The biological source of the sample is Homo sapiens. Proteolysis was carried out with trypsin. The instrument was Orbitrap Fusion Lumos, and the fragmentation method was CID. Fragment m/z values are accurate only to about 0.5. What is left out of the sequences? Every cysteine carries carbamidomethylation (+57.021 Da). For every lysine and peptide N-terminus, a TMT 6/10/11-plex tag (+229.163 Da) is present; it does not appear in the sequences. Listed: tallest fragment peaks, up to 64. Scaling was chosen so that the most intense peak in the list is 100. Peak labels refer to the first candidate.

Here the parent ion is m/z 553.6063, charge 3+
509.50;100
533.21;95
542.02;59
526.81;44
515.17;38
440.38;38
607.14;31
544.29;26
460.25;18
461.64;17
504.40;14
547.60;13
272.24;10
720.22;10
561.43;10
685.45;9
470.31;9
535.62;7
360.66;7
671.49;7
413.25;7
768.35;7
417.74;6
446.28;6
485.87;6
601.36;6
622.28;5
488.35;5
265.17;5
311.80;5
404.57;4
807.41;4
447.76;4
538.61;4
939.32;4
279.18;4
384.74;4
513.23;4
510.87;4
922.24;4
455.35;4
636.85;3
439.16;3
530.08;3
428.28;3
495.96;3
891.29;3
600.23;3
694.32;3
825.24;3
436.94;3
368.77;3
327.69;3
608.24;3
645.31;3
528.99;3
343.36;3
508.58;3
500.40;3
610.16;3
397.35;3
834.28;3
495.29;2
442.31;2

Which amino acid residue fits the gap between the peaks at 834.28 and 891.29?
For a gap of 57.01, the match is glycine (G), with residue mass 57.02.

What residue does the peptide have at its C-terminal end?
Arginine, R.

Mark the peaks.
b8(2+)	526.81
y4	440.38
y5	607.14
b2	460.25
b7-H2O(2+) or b7-NH3(2+)	461.64
p-H2O(3+)	547.60
y2	272.24
y6	720.22
b9-H3PO4(2+)	561.43
b11-H2O(2+)	685.45
b7(2+)	470.31
y6(2+)	360.66
b5	768.35
y7(2+)	417.74
y8(2+)	446.28
b7	939.32
y8	891.29
y5 isotope	608.24
y7	834.28

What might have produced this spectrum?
{"ETPPNGNLS(ph)PAPR": "99%"}